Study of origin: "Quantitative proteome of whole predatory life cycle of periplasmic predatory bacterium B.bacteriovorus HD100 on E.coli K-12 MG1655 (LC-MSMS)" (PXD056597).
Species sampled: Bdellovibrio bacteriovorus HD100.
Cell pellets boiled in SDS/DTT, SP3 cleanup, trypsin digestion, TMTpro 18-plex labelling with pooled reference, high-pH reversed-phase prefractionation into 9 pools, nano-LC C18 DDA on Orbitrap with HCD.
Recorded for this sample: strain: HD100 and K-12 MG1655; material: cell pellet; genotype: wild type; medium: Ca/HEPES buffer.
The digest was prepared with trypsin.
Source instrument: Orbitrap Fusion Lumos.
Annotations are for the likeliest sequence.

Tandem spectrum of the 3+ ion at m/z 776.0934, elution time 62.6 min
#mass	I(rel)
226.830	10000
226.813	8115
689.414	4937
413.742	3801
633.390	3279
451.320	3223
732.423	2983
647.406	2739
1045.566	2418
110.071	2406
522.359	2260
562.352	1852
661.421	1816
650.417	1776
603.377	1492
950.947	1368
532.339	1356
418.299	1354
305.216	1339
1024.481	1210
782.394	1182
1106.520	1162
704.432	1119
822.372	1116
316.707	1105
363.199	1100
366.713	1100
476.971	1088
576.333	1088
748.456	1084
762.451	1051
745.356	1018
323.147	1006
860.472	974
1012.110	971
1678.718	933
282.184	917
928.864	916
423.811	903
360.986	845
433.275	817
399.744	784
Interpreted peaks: 451.320 (y1 +K(+304.21)); 522.359 (y2 +A); 650.417 (y3 +Q); 418.299 (b1 +(+304.21)-L); 532.339 (b2 +N); 603.377 (b3 +A); 732.423 (b4 +E); 860.472 (b5 +Q); 1045.566 (b7 +GQ); 633.390 (y3-NH3); 704.432 (a4); 305.216 (intact tag)
Top candidate: (+304.21)-LNAEQGQFQNEIQAK(+304.21)
Reliability: 0.99
Modifications: a TMTpro tag on the N-terminus and a TMTpro tag on K15
Molecular formula: C89[13C]14H166N24[15N]4O32
Calculated mass: 2325.2574 Da
Protein: Uncharacterized protein (Bd0173, Q6MRB7)
Taxon: Bdellovibrio bacteriovorus
Measured neutral mass: 2325.258 Da
Order not fixed by the main ion series: G6-Q7, F8-I12